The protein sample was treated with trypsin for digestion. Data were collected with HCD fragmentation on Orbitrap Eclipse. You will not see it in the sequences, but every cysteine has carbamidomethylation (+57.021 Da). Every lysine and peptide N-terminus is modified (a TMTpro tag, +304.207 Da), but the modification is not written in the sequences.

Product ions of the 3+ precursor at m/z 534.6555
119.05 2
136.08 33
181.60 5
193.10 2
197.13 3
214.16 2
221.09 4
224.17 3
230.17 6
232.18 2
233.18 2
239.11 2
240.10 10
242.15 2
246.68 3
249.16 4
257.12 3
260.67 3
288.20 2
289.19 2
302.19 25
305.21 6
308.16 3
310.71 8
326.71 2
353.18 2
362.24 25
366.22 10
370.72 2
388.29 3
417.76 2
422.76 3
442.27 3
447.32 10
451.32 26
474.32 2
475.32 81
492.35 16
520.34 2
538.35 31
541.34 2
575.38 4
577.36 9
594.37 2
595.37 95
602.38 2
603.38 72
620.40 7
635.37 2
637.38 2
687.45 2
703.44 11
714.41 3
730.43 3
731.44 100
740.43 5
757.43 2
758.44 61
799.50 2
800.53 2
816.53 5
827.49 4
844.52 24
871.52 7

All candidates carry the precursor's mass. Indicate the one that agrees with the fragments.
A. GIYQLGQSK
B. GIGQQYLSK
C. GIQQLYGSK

C. Matched b and y ions per candidate: 4 for A, 4 for B and 10 for C.

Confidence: firm
Interpreted peaks:
* 451.32 = y1+ +K
* 538.35 = y2+ +S
* 595.37 = y3+ +G
* 758.44 = y4+ +Y
* 871.52 = y5+ +L
* 362.24 = b1+ +G
* 475.32 = b2+ +I
* 603.38 = b3+ +Q
* 731.44 = b4+ +Q
* 844.52 = b5+ +L
* 520.34 = y2-H2O+
* 260.67 = y2-H2O++
* 577.36 = y3-H2O+
* 289.19 = y3-H2O++
* 740.43 = y4-H2O+
* 370.72 = y4-H2O++
* 714.41 = b4-NH3+
* 827.49 = b5-NH3+
* 447.32 = a2+
* 575.38 = a3+
* 703.44 = a4+
* 816.53 = a5+
* 193.10 = int YG-CO
* 214.16 = int IQ-CO
* 221.09 = int YG
* 242.15 = int IQ
* 257.12 = int QQ
* 136.08 = Y immonium
* 305.21 = tag ion